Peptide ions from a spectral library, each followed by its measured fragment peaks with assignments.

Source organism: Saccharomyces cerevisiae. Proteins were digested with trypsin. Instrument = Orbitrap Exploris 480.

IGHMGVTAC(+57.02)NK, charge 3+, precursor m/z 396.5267
```text
104.0533(28%) M immonium
105.3760(9%)
110.0713(78%) H immonium
120.0814(24%)
127.0872(11%)
129.1023(100%) y1-H2O
130.0865(40%) y1-NH3
131.0819(41%) y2^2+
133.0436(28%) C(cam) immonium
136.0760(38%)
145.0973(22%)
147.1130(66%) y1
159.0769(24%)
159.1124(12%)
167.0936(19%)
169.0989(12%)
171.1491(61%)
175.1194(41%)
178.0614(16%)
179.0487(18%)
195.0878(84%)
199.1080(36%)
201.1224(10%)
221.1298(12%)
226.1191(14%)
227.1034(30%)
244.1283(15%) y2-NH3
260.1974(19%)
261.1556(53%) y2
275.0820(11%)
284.1568(54%)
289.6382(9%)
303.2144(76%)
308.1724(30%) b3
326.1267(15%) GHM internal
362.2190(21%)
375.9132(10%)
378.7018(14%)
380.1355(32%)
383.1532(19%) GHMG internal
404.1593(18%) y3-NH3
411.1452(16%)
415.6541(33%)
418.2485(11%)
421.1885(69%) y3
450.0911(12%)
454.2221(16%)
468.2403(15%) a5
482.2193(27%)
492.2242(78%) y4
494.6892(31%)
496.2347(36%) b5
520.2308(11%)
533.2743(26%)
565.3179(44%)
567.3066(14%) a6
593.2693(76%) y5
595.3049(32%) b6
622.2030(23%)
678.3429(13%) b7-H2O
694.3526(75%)
749.3616(19%) y7
759.2607(31%)
830.3060(25%)
880.4075(23%) y8
```
Chance of being right: 99%

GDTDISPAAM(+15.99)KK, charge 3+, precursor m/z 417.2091
```text
101.0712(12%)
110.0712(57%)
127.0500(74%)
129.1026(36%) y1-H2O
130.0863(10%) y1-NH3
145.0613(39%) a2
147.1135(11%) y1
158.0926(10%)
171.0761(11%)
173.0568(28%) b2
175.1190(100%)
185.0930(12%)
189.0886(26%)
201.1231(55%)
215.1395(10%)
217.0831(29%)
240.1346(12%) PAA internal
278.1578(17%)
331.1904(59%) y6^2+
363.1882(13%)
374.7064(41%) y7^2+
375.1952(24%)
376.1969(31%)
384.1958(74%)
387.1721(14%) PAAM(+15.99) internal
399.1857(11%)
400.1752(33%)
408.1920(19%)
429.2845(18%) y4-CH4SO
493.2834(28%) y4
500.3153(15%)
555.3104(20%)
564.3225(34%) y5
569.2678(22%)
597.3807(41%)
661.3651(54%)
662.3789(25%)
684.3992(16%)
748.4063(37%) y7
783.3492(14%)
1162.9905(11%)
```
Chance of being right: 99%

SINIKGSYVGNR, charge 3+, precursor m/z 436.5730
```text
101.1074(2%) K immonium
102.0550(4%)
103.0391(5%)
105.0661(2%)
110.0713(4%)
112.0760(7%)
120.0812(4%)
128.1070(5%)
129.1022(72%)
129.1142(4%) R immonium
130.0864(5%)
131.0707(4%)
133.0864(5%)
136.0756(31%) Y immonium
141.1026(5%)
147.1126(12%)
155.1177(5%)
158.0924(2%) y1-NH3
169.0969(4%)
171.1133(2%)
173.1284(100%) a2
175.0993(11%)
175.1172(12%) y1
183.1131(7%) b2-H2O
186.1245(4%) KG internal
197.1282(2%)
199.1812(4%)
200.1394(36%) IN-CO internal
201.1233(14%) b2
214.6299(4%)
215.1378(3%)
219.1234(3%)
226.1192(2%)
228.1344(13%) IN internal
230.1507(3%)
237.1389(2%)
242.1864(6%) IK internal
248.1602(12%)
250.1196(3%)
252.1716(3%)
261.1326(8%)
272.1293(5%)
272.1726(4%)
275.2088(3%)
283.1408(3%)
285.6657(4%)
290.6585(4%)
299.1713(3%)
299.6639(3%)
301.1525(3%)
312.1338(2%)
315.1674(5%) b3
320.1660(2%)
329.1578(3%) y3-NH3
346.1824(36%) y3
351.1659(2%)
370.1741(3%)
383.2183(2%)
388.1838(4%)
388.2873(2%)
389.2970(3%)
396.2283(4%)
403.7248(7%)
408.2245(3%)
411.2262(7%) b4-NH3
413.2510(2%) NIKG internal
414.2342(2%)
428.2339(2%)
430.5930(3%)
432.2250(4%) y8-NH3^2+
440.7363(27%) y8^2+
445.2530(20%) y4
469.2426(2%)
483.2563(7%)
497.2740(3%) y9^2+
501.2664(12%) b10-H2O^2+
508.2359(3%)
512.2617(3%)
525.2666(17%)
545.3007(2%) y10-H2O^2+
545.7850(3%) y10-NH3^2+
554.2979(14%) y10^2+
585.4173(6%)
608.3176(5%) y5
635.3630(3%)
638.3514(12%)
651.3454(3%)
669.3578(9%)
677.3530(3%)
695.3506(9%) y6
700.3943(5%) b7
709.3863(10%)
710.4030(4%)
752.3680(67%) y7
789.4124(2%)
806.4335(5%)
845.4558(3%) b8-H2O
851.3908(2%)
863.4466(4%) b8
880.4621(35%) y8
```
Chance of being right: 99%

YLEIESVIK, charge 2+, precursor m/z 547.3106
```text
102.0549(3%) E immonium
110.0713(3%)
119.0493(2%)
120.0807(5%)
129.1020(6%) y1-H2O
130.0861(3%) y1-NH3
133.0863(14%)
136.0757(100%) Y immonium
147.1128(10%) y1
158.0921(1%)
159.0915(1%)
171.1494(3%)
175.1192(11%)
175.5815(1%)
177.1121(2%)
185.1652(10%)
197.1274(3%)
199.0726(1%) ES-H2O internal
199.1433(4%)
213.1594(3%)
214.0970(2%)
215.1384(5%) y4-NH3^2+
217.0798(1%) ES internal
234.1229(2%)
235.1173(2%)
243.1339(6%) LE internal
249.1598(62%) a2
260.1964(8%) y2
270.1085(2%)
274.1881(2%)
277.1550(13%) b2
288.1185(2%)
298.1399(2%) ESV-H2O internal
312.1572(1%) IES-H2O internal
313.1861(3%)
316.1507(3%) ESV internal
317.2175(1%)
320.2087(1%)
330.1661(2%) IES internal
344.1738(2%)
345.1686(2%)
347.2015(2%)
354.1685(2%)
359.2641(2%) y3
372.1723(2%)
376.1772(4%)
406.1939(3%) b3
411.2199(3%)
418.2669(2%)
423.1861(4%)
429.2329(3%) IESV internal
435.7256(2%)
441.1980(10%)
446.2978(10%) y4
459.2082(3%) EIES internal
484.2484(2%)
512.2629(3%)
522.2530(3%)
529.1892(1%)
529.2936(6%)
530.2643(5%)
540.2641(10%)
557.3268(2%) y5-H2O
558.2748(5%)
575.3394(11%) y5
597.2929(2%)
653.3477(3%)
671.3606(2%)
688.4236(18%) y6
693.9689(1%)
733.3799(4%)
799.4576(9%) y7-H2O
817.4679(45%) y7
870.4426(2%)
930.5473(12%) y8
931.5351(1%)
967.4971(9%)
968.4862(5%)
```
Chance of being right: 99%

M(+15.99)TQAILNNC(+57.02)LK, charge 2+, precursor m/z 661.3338
```text
101.0712(24%) Q immonium
103.9802(4%)
112.0762(5%)
115.9896(4%)
120.0807(17%)
129.0658(13%)
129.1024(20%) y1-H2O
130.0861(9%) y1-NH3
133.0435(4%) C(cam) immonium
143.1178(4%)
147.1133(18%) y1
156.2817(4%)
157.0979(11%)
169.0968(5%)
171.1132(12%)
175.1194(4%)
185.0930(7%) b2-CH4SO
199.1803(39%)
212.1037(5%) TQ-H2O internal
216.0979(5%)
218.1499(17%)
221.0956(21%) a2
227.1757(33%)
227.5079(4%)
228.1349(4%) LN internal
230.1136(6%) TQ internal
233.1657(18%)
240.0977(4%)
249.0909(34%) b2
256.1308(7%)
260.1966(7%) y2
272.1228(6%)
283.1385(5%) TQA-H2O internal
284.1993(4%)
285.1208(9%)
289.1883(10%)
295.1418(5%)
298.2112(5%) AIL internal
300.1559(9%)
301.1503(5%) TQA internal
311.1373(9%)
326.2417(8%)
333.1225(6%)
359.1403(8%) b3-H2O
359.2047(6%)
363.6999(7%)
377.1494(28%) b3
384.1895(8%) b4-CH4SO
389.1245(7%) NNC(+57.02) internal
397.2854(6%)
402.1781(5%)
413.2369(4%)
420.2290(11%) y3
430.1773(7%) b4-H2O
448.1860(33%) b4
453.7435(4%)
484.2763(5%)
502.2059(6%) LNNC(+57.02) internal
517.2510(5%) y4-NH3
528.2891(15%)
531.2818(24%)
534.2723(19%) y4
543.2593(5%) b5-H2O
567.1461(4%)
587.8263(7%)
615.2931(5%)
631.2879(11%) y5-NH3
633.3773(4%)
646.2984(4%)
648.3124(53%) y5
649.3058(4%)
652.3317(5%) precursor-H2O^2+
686.3202(4%)
726.3879(82%)
744.3793(6%) y6-NH3
761.3974(100%) y6
761.5718(5%)
773.3778(5%)
789.4109(17%)
797.4306(37%)
863.4191(4%)
874.4817(65%) y7
915.4635(5%)
916.4595(5%)
926.4721(33%)
928.5101(5%)
934.4671(11%)
945.5193(67%) y8
997.5054(49%)
1056.5547(18%) y9-NH3
1061.5630(20%)
1073.5861(29%) y9
1096.5839(40%)
1174.6299(11%) y10
1184.6113(8%)
1193.6154(4%)
```
Chance of being right: 99%

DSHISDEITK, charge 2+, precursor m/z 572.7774
```text
102.0544(11%) E immonium
110.0713(97%) H immonium
129.1025(54%) y1-H2O
130.0860(24%) y1-NH3
147.1129(57%) y1
152.9525(11%)
157.1343(14%)
173.1288(27%)
175.1191(40%)
185.1283(17%)
223.1552(15%)
225.0982(14%) SH internal
227.5120(13%)
236.1881(12%)
244.1652(19%)
248.1607(59%) y2
278.1226(11%)
286.1507(16%)
304.1597(25%)
322.1153(51%) b3-H2O
332.1113(19%) SDE internal
340.1259(97%) b3
445.1927(17%) ISDE internal
453.2100(38%) b4
466.1506(12%)
471.7483(49%) y8^2+
515.2670(23%) y9^2+
533.1886(18%)
542.1863(17%)
550.7080(39%)
551.2003(19%)
655.2777(14%) b6
692.3441(100%) y6
733.4358(21%)
784.3085(68%) b7
805.4244(77%) y7
819.3904(40%)
897.4011(17%) b8
944.3311(22%)
```
Chance of being right: 99%